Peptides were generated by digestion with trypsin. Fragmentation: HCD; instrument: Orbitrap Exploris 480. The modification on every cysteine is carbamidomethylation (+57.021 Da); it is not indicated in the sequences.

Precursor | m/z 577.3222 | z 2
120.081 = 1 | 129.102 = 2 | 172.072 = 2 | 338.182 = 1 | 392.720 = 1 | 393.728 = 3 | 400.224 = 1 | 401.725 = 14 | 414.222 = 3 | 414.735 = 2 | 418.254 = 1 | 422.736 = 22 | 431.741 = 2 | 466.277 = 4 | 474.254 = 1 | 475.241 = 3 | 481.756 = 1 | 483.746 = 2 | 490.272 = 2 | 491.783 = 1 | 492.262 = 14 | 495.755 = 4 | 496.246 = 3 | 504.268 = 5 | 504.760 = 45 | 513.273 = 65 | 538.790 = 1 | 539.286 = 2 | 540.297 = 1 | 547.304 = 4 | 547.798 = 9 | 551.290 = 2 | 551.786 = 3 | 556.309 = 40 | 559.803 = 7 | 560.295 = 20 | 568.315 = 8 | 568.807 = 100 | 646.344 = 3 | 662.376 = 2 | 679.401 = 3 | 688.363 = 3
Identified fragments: 466.277 -> y3 | 679.401 -> y5 | 418.254 -> y6 2+ | 491.783 -> y7 2+ | 172.072 -> b2 | 475.241 -> b4 | 688.363 -> b6 | 422.736 -> b7 2+ | 504.268 -> b8 2+ | 129.102 -> y1-H2O | 662.376 -> y5-NH3 | 540.297 -> y8-NH3 2+ | 414.222 -> b7-NH3 2+ | 495.755 -> b8-NH3 2+ | 568.315 -> precursor-H2O 2+ | 568.807 -> precursor-NH3 2+ | 120.081 -> F immonium
Candidate: GNFRGRRYK
Reliability: firm
Theoretical neutral mass: 1152.6265 Da
Intensity explained: 40%
Bonds covered: 6 of 8
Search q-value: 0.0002